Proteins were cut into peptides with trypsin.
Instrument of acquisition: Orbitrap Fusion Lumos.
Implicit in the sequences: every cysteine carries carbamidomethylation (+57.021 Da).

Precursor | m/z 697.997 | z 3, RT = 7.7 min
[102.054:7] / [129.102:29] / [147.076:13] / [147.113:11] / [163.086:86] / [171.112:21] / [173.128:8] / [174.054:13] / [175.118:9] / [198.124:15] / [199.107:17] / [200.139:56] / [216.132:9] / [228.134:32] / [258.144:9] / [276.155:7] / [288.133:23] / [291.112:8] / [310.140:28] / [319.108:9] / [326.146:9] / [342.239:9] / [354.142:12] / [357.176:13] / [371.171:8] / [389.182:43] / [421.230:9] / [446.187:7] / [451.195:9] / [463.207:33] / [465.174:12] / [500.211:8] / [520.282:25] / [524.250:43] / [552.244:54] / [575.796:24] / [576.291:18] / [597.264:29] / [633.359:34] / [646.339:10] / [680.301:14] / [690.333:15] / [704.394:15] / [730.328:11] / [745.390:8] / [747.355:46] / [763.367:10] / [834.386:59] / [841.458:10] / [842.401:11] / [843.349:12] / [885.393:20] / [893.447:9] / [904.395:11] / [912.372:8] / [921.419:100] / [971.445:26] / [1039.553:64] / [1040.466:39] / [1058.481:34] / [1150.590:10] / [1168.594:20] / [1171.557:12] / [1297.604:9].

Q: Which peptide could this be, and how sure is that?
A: KPPEFEGGESLSSGNLCQR
Probability correct: 99%
Other possibilities: -

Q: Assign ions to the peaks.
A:
- y1 +R, 175.118
- y3 +CQ, 463.207
- y4 +L, 576.291
- y5 +N, 690.333
- y6 +G, 747.355
- y7 +S, 834.386
- y8 +S, 921.419
- y16^2, 885.393
- b8, 842.401
- b9 +E, 971.445
- b10 +S, 1058.481
- b11 +L, 1171.557
- y6-NH3, 730.328
- y8-NH3, 904.395
- b10-H2O, 1040.466
- immonium E, 102.054

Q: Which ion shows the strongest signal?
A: It is y8 at m/z 921.419: the last 8 residues (SSGNLCQR), charge 1+.

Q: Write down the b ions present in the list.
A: b8, b9, b10 and b11.